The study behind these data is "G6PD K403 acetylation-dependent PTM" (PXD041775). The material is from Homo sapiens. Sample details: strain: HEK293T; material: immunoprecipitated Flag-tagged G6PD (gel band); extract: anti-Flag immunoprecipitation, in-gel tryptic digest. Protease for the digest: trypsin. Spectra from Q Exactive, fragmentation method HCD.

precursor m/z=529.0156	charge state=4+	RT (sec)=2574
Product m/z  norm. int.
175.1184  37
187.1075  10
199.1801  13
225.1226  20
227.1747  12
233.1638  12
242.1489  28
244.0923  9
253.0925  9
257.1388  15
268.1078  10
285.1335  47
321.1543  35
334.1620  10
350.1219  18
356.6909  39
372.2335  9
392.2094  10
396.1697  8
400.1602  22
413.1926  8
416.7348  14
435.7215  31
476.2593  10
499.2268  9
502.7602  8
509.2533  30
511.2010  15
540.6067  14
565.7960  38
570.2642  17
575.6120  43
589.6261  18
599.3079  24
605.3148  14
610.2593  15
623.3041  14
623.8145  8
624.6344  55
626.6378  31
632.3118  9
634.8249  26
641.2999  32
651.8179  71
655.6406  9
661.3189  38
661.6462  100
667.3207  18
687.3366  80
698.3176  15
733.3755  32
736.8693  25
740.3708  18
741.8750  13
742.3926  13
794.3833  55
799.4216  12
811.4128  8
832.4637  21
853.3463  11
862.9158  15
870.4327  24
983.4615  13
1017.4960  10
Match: LQFHDVAGDIFHQQC(pam)KR (70%)
Assignments: 175.1184 -> y1+, 225.1226 -> b2-NH3+, 242.1489 -> b2+, 244.0923 -> int(AGD), 253.0925 -> int(HD), 257.1388 -> int(FH-CO), 285.1335 -> int(FH), 321.1543 -> b5++, 400.1602 -> int(FHD), 413.1926 -> int(QFH), 435.7215 -> y6++, 499.2268 -> int(FHDV), 509.2533 -> y7++, 565.7960 -> y8++, 575.6120 -> y14+++, 605.3148 -> y4+, 623.3041 -> y9++, 624.6344 -> y15+++, 641.2999 -> b5+, 651.8179 -> y10++, 667.3207 -> y16+++, 687.3366 -> y11++, 733.3755 -> y5+, 736.8693 -> y12++, 740.3708 -> b6+, 794.3833 -> y13++, 811.4128 -> b7+, 862.9158 -> y14++, 870.4327 -> y6+, 983.4615 -> b9+, 1017.4960 -> y7+